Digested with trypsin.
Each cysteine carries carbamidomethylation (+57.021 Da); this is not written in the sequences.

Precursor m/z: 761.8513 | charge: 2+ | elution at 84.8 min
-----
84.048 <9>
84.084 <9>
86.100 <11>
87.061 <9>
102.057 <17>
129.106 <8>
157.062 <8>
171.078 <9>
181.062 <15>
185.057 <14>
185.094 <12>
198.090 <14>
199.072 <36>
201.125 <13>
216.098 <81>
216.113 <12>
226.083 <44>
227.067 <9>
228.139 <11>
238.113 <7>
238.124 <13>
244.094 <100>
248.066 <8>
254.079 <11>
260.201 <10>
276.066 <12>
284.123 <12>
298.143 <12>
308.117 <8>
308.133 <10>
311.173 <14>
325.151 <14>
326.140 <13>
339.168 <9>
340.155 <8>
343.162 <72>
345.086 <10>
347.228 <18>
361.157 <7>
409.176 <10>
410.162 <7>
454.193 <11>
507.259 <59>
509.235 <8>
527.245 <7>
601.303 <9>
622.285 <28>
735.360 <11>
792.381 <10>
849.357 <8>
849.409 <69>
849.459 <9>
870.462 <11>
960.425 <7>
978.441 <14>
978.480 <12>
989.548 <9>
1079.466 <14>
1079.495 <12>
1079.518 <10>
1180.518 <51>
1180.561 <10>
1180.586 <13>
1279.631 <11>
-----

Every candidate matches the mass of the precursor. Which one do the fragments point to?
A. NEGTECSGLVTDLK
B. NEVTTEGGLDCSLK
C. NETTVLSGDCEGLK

The answer is B. Count of matched b and y ions: 3 for A, 13 for B and 4 for C.

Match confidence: 99%
Annotated peaks: 201.125 -> int. VT; 216.098 -> a2; 226.083 -> b2-H2O; 227.067 -> b2-NH3; 244.094 -> b2; 260.201 -> y2; 276.066 -> int. DC; 325.151 -> b3-H2O; 326.140 -> b3-NH3; 343.162 -> b3; 347.228 -> y3; 507.259 -> y4; 527.245 -> b5-H2O; 622.285 -> y5; 735.360 -> y6; 792.381 -> y7; 849.409 -> y8; 978.441 -> y9; 1079.495 -> y10; 1180.561 -> y11; 1279.631 -> y12